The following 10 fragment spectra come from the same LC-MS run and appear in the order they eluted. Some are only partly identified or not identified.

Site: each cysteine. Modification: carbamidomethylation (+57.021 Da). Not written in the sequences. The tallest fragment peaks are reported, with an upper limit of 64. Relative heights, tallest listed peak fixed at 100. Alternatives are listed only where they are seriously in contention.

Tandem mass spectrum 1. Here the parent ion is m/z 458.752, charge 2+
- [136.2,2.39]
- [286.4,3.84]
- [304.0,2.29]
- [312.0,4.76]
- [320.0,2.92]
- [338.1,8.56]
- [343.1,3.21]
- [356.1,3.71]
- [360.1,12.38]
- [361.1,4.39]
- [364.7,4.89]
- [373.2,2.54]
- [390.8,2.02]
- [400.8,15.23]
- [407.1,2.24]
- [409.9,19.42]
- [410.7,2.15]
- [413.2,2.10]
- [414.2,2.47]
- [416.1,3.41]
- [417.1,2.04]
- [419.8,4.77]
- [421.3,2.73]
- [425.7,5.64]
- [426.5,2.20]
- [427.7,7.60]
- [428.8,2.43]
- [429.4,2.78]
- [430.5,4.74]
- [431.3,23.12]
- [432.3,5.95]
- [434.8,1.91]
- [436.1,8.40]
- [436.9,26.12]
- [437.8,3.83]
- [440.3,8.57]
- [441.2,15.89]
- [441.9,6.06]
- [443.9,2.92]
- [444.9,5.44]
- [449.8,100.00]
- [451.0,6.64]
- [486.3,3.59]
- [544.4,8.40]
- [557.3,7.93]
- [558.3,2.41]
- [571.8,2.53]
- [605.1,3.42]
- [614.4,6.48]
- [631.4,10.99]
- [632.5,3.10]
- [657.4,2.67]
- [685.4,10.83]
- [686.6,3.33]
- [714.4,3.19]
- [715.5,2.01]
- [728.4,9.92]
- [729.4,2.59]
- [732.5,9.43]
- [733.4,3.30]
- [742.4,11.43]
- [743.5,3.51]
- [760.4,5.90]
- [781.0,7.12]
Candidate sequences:
  (+27.99)-RTSLAGAGR (prob. 85%)
Elemental formula: C36H65N15O13
Calculated monoisotopic mass: 915.4886 Da
Protein match: Myosin-binding protein C, cardiac-type (Mybpc3, O70468)
Residues whose order the peaks leave open: G6-A7
Ions assigned: y(4) (360.1); y(5) (431.3); y(6) (544.4); y(7) (631.4); y(8) (732.5); b(3) (373.2); b(4) (486.3); b(5) (557.3); b(7) (685.4); b(8) (742.4); y(5)-17 (414.2); b(3)-17 (356.1); a(7) (657.4); parent-18^2+ (449.8); y(4) iso1 (361.1); y(5) iso1 (432.3); b(5) iso1 (558.3); y(7) iso1 (632.5); b(7) iso1 (686.6); y(8) iso1 (733.4); b(8) iso1 (743.5)

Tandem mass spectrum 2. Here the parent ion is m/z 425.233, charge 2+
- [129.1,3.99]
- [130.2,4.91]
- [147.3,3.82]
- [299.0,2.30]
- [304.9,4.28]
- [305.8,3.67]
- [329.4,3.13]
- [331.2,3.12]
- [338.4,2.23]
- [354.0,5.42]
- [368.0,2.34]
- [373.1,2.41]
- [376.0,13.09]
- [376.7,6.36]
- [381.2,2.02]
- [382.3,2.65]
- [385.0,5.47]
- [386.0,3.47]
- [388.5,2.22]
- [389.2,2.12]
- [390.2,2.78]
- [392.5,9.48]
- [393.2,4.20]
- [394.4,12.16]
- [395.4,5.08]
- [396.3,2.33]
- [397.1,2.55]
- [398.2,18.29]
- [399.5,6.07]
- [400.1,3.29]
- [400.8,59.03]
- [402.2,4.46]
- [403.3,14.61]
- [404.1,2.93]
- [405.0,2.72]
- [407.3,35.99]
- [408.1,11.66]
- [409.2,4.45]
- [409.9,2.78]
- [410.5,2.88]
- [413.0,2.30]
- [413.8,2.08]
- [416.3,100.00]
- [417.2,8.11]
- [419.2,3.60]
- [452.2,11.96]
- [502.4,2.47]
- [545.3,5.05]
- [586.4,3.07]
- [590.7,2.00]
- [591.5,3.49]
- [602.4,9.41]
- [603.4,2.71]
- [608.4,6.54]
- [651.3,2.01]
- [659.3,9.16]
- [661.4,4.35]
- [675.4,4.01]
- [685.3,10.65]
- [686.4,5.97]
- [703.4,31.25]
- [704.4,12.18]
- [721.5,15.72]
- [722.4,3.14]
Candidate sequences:
  (+27.99)-NVRFGTK (prob. 85%)
Elemental formula: C37H60N12O11
Calculated monoisotopic mass: 848.4505 Da
Protein match: 3-ketoacyl-CoA thiolase, mitochondrial (Acaa2, Q8BWT1)
Residues whose order the peaks leave open: N1-V2
Ions assigned: y(1) (147.3); y(4) (452.2); y(5) (608.4); b(3) (398.2); b(4) (545.3); b(5) (602.4); b(6) (703.4); y(1)-17 (130.2); b(3)-17 (381.2); b(6)-18 (685.3); a(6) (675.4); parent-18^2+ (416.3); b(5) iso1 (603.4); b(6) iso1 (704.4)

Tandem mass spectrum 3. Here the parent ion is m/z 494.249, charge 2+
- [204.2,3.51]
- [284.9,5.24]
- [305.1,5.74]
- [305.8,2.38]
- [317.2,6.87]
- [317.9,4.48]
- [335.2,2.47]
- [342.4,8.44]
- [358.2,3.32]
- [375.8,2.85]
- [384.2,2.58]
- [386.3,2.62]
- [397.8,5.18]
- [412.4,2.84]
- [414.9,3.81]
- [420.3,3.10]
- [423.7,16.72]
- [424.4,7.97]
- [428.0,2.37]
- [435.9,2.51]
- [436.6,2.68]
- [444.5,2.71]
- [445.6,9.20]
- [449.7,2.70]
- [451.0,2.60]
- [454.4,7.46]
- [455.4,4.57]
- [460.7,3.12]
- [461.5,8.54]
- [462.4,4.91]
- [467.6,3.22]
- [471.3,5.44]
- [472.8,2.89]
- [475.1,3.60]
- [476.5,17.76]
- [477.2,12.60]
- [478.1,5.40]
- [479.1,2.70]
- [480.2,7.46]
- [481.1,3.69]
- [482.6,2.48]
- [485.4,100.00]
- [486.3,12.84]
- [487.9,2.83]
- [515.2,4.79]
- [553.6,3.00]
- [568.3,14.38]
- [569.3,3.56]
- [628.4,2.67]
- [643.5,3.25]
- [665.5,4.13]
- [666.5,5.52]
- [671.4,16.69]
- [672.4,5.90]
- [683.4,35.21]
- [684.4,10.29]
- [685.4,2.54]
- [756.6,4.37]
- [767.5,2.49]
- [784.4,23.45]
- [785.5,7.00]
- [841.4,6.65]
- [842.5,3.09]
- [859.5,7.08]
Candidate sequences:
  (+27.99)-LYDNHLGK (prob. 80%)
Ions assigned: y(2) (204.2); y(3) (317.2); y(4) (454.4); y(5) (568.3); y(6) (683.4); y(6)^2+ (342.4); y(7)^2+ (423.7); b(2) (305.1); b(3) (420.3); b(5) (671.4); b(6) (784.4); b(7) (841.4); y(6)-18 (665.5); parent-18^2+ (485.4); y(5) iso1 (569.3); b(5) iso1 (672.4); y(6) iso1 (684.4); b(6) iso1 (785.5); b(7) iso1 (842.5)

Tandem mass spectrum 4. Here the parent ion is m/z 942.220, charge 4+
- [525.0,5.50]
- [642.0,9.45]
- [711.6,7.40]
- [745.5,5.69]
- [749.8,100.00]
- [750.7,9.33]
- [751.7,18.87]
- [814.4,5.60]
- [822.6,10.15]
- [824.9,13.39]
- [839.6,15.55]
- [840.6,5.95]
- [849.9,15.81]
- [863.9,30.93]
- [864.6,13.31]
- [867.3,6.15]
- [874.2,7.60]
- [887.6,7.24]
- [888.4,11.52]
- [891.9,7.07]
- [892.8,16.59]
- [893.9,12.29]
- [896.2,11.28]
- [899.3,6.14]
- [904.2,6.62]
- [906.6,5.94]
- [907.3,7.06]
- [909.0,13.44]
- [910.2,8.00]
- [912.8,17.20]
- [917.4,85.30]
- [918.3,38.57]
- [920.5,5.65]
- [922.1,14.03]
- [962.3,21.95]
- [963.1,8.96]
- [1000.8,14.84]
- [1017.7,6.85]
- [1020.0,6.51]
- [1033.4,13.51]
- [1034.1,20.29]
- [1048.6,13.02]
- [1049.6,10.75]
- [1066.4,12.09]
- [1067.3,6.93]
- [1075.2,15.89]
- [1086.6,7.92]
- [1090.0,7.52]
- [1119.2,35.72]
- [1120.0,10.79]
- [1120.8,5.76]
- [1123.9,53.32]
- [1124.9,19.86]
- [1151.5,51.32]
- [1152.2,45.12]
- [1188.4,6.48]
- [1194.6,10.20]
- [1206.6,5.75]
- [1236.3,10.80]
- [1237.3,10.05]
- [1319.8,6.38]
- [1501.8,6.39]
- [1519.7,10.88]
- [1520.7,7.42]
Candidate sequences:
  S(+79.97)PEPSAVTSRDSPQPPEPQPVPEKVPEPKPEPVR isolated at M+1 (prob. 55%)
  SPEPSAVTSRDS(+79.97)PQPPEPQPVPEKVPEPKPEPVR isolated at M+1 (prob. 20%)
  SPEPS(+79.97)AVTSRDSPQPPEPQPVPEKVPEPKPEPVR isolated at M+1 (prob. 10%)
Too few site-determining ions to place the modification firmly.
Protein match: Striated muscle-specific serine/threonine-protein kinase (Speg, Q62407)
Ions assigned, taking the likeliest candidate: y(7) (822.6); y(9) (1048.6); y(9)^2+ (525.0); y(17)^2+ (962.3); y(17)^3+ (642.0); y(19)^2+ (1075.2); y(20)^2+ (1123.9); y(20)^3+ (749.8); y(22)^2+ (1236.3); y(24)^3+ (891.9); b(14) (1519.7); b(17)^2+ (922.1); y(18)-18^2+ (1017.7); parent-98^4+ (917.4); y(9) iso1 (1049.6)

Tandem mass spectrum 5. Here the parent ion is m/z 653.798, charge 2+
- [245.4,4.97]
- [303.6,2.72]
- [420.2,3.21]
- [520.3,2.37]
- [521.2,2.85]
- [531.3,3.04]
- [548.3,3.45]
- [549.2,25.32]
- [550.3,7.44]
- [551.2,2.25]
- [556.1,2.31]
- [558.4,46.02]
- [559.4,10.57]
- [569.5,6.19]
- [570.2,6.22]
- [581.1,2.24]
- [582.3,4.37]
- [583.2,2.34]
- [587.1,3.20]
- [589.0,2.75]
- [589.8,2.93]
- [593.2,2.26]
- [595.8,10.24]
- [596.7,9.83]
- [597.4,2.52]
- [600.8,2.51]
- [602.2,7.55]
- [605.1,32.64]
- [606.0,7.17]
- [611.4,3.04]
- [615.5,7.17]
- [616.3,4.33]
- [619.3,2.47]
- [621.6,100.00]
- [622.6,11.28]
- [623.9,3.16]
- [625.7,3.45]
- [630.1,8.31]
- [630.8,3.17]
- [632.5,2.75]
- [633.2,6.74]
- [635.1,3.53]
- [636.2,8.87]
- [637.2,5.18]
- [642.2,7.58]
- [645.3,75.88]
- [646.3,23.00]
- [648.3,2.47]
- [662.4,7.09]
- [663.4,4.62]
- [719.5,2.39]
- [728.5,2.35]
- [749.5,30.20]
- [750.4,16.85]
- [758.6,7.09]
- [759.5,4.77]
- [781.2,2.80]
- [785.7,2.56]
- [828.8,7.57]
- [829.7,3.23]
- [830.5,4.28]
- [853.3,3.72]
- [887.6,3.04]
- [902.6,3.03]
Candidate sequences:
  (+27.99)-EFDELSPSAQR (prob. 85%)
Elemental formula: C55H83N15O22
Calculated monoisotopic mass: 1305.5837 Da
Protein match: Sarcoplasmic/endoplasmic reticulum calcium ATPase 2 (Atp2a2, O55143)
Residues whose order the peaks leave open: E1-D3, P7-R11
Ions assigned: y(5) (558.4); y(7) (758.6); y(8) (887.6); b(3) (420.2); b(4) (549.2); b(5) (662.4); b(6) (749.5); b(4)-18 (531.3); b(4) iso1 (550.3); y(5) iso1 (559.4); b(6) iso1 (750.4)

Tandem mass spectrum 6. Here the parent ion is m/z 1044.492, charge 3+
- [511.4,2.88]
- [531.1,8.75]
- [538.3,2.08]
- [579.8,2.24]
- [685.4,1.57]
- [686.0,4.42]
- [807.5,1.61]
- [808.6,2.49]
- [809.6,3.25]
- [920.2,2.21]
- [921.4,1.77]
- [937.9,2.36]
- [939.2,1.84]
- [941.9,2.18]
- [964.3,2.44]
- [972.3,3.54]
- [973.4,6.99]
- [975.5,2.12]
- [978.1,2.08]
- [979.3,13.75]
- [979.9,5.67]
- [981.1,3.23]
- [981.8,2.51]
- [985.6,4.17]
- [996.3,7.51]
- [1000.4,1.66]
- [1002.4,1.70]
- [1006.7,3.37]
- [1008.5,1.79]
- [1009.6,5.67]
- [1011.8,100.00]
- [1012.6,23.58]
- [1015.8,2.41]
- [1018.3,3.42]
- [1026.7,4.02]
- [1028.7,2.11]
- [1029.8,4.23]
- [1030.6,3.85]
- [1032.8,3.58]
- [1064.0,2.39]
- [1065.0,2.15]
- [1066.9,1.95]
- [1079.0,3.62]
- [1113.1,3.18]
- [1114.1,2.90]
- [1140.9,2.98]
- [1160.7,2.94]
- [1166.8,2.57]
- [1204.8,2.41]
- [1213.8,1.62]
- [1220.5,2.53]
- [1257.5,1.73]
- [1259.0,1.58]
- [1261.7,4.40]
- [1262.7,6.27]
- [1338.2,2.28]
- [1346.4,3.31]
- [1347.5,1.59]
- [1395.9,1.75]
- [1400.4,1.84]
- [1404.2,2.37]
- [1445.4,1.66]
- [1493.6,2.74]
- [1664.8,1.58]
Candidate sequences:
  RGPARPSLPGAPPDEVYLS(+79.97)DS(+79.97)PAEPAPVK isolated at M+1 (prob. 80%)
Ions assigned: y(5) (511.4); y(9) (975.5); b(5) (538.3); b(11)^2+ (531.1); y(17)-17^2+ (979.3); b(19)-98^2+ (972.3); b(20)-98^2+ (1029.8); b(21)-98^2+ (1113.1); b(24)-98^2+ (1261.7); parent-98^3+ (1011.8)

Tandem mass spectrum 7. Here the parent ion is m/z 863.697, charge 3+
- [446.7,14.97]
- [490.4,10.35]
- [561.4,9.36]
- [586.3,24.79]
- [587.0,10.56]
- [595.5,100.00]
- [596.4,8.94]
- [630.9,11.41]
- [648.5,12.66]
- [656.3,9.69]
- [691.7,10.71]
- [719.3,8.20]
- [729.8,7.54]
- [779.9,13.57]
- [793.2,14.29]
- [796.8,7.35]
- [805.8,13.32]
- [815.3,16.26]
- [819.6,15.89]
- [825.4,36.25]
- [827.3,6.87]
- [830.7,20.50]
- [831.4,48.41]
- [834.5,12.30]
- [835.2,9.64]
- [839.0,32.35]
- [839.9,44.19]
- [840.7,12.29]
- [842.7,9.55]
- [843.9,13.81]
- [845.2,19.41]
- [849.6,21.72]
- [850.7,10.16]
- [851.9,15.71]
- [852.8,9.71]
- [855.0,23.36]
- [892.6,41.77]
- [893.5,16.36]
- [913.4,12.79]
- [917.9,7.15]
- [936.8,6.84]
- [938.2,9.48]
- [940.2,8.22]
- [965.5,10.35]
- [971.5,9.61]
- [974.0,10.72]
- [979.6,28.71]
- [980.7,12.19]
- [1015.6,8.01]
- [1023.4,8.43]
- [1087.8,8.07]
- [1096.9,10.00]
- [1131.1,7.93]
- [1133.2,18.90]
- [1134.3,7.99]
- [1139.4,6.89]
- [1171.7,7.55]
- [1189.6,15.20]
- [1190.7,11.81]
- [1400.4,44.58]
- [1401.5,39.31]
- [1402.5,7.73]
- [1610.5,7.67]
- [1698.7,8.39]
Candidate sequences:
  YAYFN(+0.98)GCS(+79.97)SPTAPLSPM(+15.99)SPPGYK (prob. 85%)
Elemental formula: C113H162N25O39PS2
Calculated monoisotopic mass: 2588.0641 Da
Protein match: Gap junction alpha-1 protein (Gja1, P23242)
Residues whose order the peaks leave open: Y1-Y3, F4-N5, C7-S9, P10-T11, P13-L14, P16-M17, P19-K23
Ions assigned: y(5) (561.4); y(6) (648.5); y(8) (892.6); y(9) (979.6); y(9)^2+ (490.4); y(11) (1189.6); y(11)^2+ (595.5); y(12)^2+ (630.9); y(14)^2+ (729.8); y(17)^2+ (936.8); y(18)^2+ (965.5); y(20)^2+ (1096.9); b(12) (1400.4); b(14) (1610.5); b(14)^2+ (805.8); b(15)^2+ (849.6); b(17)^2+ (971.5); y(11)-18 (1171.7); y(19)-98^2+ (974.0); b(11)-18^2+ (656.3); b(14)-18^2+ (796.8); b(15)-18^2+ (840.7); parent-98^3+ (831.4); y(8) iso1 (893.5); y(9) iso1 (980.7); y(11) iso1 (1190.7); b(12) iso1 (1401.5)

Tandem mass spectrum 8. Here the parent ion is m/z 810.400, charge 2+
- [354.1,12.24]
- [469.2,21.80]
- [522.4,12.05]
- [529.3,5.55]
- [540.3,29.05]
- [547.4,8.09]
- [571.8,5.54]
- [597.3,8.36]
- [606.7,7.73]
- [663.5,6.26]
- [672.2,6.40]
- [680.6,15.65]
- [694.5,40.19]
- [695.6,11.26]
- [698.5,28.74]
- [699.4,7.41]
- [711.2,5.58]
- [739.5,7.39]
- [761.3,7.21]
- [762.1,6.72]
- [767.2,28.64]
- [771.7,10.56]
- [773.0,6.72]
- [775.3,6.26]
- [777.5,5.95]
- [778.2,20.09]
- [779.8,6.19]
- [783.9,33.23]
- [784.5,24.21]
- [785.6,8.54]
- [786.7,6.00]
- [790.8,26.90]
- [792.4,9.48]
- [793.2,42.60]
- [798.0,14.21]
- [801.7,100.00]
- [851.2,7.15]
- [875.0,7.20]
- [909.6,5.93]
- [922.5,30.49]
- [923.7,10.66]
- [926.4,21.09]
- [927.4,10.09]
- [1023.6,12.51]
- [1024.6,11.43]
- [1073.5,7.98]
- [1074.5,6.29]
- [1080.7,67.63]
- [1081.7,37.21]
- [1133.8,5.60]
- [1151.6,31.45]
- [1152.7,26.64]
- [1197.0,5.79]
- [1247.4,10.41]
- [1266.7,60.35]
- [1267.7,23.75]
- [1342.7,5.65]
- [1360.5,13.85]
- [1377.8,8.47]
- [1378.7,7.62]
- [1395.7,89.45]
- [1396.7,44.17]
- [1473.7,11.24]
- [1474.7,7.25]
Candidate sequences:
  SHEDAGTLDFSSLLK (prob. 99%)
Elemental formula: C70H110N18O26
Calculated monoisotopic mass: 1618.7839 Da
Protein match: Myosin-binding protein C, cardiac-type (Mybpc3, Q3UIK0)
Termini: one end was not made by the enzyme
Residues whose order the peaks leave open: L8-D9
Ions assigned: y(5) (547.4); y(6) (694.5); y(8) (922.5); y(9) (1023.6); y(10) (1080.7); y(11) (1151.6); y(12) (1266.7); y(13) (1395.7); y(14)^2+ (767.2); b(3) (354.1); b(4) (469.2); b(5) (540.3); b(6) (597.3); b(9) (926.4); b(10) (1073.5); b(12) (1247.4); b(13) (1360.5); b(14) (1473.7); y(5)-18 (529.3); y(7)-17 (792.4); y(13)-18 (1377.8); b(13)-18 (1342.7); y(13)^2+ or b(7) (698.5); parent-18^2+ (801.7); y(6) iso1 (695.6); y(8) iso1 (923.7); b(9) iso1 (927.4); b(10) iso1 (1074.5); y(10) iso1 (1081.7); y(11) iso1 (1152.7); y(12) iso1 (1267.7); y(13) iso1 (1396.7); b(14) iso1 (1474.7)

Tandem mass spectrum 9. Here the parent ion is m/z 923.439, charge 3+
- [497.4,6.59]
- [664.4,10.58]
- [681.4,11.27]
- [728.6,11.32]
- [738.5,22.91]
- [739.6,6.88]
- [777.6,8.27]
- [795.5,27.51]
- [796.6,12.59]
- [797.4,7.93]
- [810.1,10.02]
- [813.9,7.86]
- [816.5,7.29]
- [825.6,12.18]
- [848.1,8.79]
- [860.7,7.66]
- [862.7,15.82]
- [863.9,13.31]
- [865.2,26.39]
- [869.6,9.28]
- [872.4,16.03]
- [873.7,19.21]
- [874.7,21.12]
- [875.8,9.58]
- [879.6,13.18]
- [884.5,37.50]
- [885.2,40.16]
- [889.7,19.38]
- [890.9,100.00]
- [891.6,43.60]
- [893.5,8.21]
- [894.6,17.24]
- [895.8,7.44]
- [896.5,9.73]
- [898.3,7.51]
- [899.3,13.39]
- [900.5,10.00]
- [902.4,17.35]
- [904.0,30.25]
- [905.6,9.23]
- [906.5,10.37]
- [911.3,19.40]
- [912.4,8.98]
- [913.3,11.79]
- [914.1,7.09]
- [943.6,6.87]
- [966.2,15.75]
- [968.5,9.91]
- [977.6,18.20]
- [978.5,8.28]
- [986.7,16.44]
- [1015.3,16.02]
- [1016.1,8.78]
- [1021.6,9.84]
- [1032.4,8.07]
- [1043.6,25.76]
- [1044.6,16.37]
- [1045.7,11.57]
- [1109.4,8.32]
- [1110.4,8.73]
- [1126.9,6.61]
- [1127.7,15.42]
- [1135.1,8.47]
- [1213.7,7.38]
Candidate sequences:
  GPRPGSLDYS(+79.97)SGEGLGLTFGGPSPGPVK isolated at M+2 (prob. 35%)
  GPRPGS(+79.97)LDYSSGEGLGLTFGGPSPGPVK isolated at M+2 (prob. 35%)
  GPRPGSLDYSS(+79.97)GEGLGLTFGGPSPGPVK isolated at M+2 (prob. 15%)
Too few site-determining ions to place the modification firmly.
Protein match: SH3 and multiple ankyrin repeat domains protein 3 (Shank3, Q4ACU6)
Ions assigned, taking the likeliest candidate: y(5) (497.4); y(7) (681.4); y(8) (738.5); y(9) (795.5); y(13) (1213.7); b(9) (943.6); b(10) (1110.4); b(17)^2+ (862.7); b(18)^2+ (913.3); b(19)^2+ (986.7); b(20)^2+ (1015.3); b(15)-98^2+ (728.6); b(17)-98^2+ (813.9); b(20)-98^2+ (966.2); b(24)-98^2+ (1135.1); b(15)^2+ or y(9)-18 (777.6); y(27)^3+ or b(18)-18^2+ (904.0); y(11) or b(21)^2+ (1043.6); y(8) iso1 (739.6); y(9) iso1 (796.6)

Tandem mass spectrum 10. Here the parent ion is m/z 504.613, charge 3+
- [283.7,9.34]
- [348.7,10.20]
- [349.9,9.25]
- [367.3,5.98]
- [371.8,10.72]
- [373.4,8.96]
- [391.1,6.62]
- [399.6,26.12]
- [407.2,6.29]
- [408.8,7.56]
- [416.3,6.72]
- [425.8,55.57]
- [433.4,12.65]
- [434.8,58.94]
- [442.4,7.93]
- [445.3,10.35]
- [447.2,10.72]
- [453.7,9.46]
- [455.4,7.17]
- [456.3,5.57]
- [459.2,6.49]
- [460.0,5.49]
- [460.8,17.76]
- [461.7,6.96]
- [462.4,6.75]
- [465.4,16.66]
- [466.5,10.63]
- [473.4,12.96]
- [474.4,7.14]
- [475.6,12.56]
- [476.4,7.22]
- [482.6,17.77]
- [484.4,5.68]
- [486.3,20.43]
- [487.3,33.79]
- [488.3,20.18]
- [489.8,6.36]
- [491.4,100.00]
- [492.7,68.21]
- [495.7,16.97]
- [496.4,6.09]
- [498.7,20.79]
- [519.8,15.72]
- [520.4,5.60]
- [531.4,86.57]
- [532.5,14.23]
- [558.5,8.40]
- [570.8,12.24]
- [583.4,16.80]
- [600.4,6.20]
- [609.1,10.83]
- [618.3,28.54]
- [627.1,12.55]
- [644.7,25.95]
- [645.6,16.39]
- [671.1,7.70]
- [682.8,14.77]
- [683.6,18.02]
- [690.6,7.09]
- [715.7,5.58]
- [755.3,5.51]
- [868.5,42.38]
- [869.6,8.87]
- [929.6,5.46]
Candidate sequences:
  (+27.99)-HGCTVLTALGTILK (prob. 85%)
Elemental formula: C66H114N18O20S
Calculated monoisotopic mass: 1510.8177 Da
Protein match: Myoglobin (Mb, P04247)
Residues whose order the peaks leave open: H1-T4
Ions assigned: y(3) (373.4); y(5) (531.4); y(6) (644.7); y(7) (715.7); y(8)^2+ (408.8); y(9) (929.6); y(9)^2+ (465.4); b(4) (484.4); b(5) (583.4); b(6)^2+ (348.7); b(7)^2+ (399.6); b(8) (868.5); b(8)^2+ (434.8); b(9)^2+ (491.4); b(10)^2+ (519.8); b(12)^2+ (627.1); b(13)^2+ (683.6); b(8)-18^2+ (425.8); b(9)-18^2+ (482.6); y(5) iso1 (532.5); b(8) iso1 (869.6)

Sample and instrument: Organism(s): Mus musculus. The proteins underwent trypsin digestion. Fragmentation = CID. Fragment tolerance: 0.5 m/z.